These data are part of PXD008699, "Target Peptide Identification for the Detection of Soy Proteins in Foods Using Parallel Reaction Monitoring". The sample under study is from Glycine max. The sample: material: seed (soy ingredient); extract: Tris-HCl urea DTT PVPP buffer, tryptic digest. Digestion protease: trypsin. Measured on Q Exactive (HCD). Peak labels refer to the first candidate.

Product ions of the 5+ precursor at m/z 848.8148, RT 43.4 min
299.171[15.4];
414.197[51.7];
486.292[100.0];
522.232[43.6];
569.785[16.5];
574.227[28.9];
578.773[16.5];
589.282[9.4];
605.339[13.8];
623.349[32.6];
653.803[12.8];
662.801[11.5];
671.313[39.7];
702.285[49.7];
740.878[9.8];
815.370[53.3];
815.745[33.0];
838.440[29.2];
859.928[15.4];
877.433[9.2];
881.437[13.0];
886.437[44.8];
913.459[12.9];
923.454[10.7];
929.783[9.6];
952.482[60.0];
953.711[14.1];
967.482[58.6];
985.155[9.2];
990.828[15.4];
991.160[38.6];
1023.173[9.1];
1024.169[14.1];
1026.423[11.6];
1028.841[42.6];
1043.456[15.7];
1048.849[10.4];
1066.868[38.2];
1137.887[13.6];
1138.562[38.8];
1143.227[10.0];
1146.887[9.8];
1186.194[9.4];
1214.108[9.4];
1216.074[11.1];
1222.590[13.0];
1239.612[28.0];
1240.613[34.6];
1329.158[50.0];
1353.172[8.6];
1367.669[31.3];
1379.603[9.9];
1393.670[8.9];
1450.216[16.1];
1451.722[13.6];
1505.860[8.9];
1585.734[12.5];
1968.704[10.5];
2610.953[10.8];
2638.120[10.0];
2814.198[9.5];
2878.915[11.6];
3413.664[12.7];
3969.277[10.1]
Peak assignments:
* 299.171 = int(LNA)
* 414.197 = b_3
* 486.292 = y_4
* 569.785 = y_9²⁺
* 574.227 = b_4
* 605.339 = y_5-H2O
* 623.349 = y_5
* 702.285 = b_5
* 740.878 = y_12²⁺
* 815.370 = b_6
* 815.745 = y_21³⁺
* 838.440 = y_7
* 886.437 = y_23³⁺
* 952.482 = y_8
* 990.828 = y_26³⁺
* 991.160 = y_26³⁺ iso1
* 1026.423 = b_8-NH3
* 1028.841 = y_27³⁺
* 1043.456 = b_8
* 1138.562 = y_9
* 1214.108 = y_21-H2O²⁺
* 1222.590 = y_10-NH3
* 1239.612 = y_10
* 1240.613 = y_10 iso1
* 1329.158 = y_23²⁺
* 1367.669 = y_11
* 1393.670 = y_24²⁺
* 1450.216 = y_25²⁺
First choice: [+57.0215]-LNEC[+57.0215]QLNNLNALEPDHRVESEGGLIQTWNSQHPELK (leaning, 70%); something else (doubtful, 30%)
Neutral mass: 4239.038 Da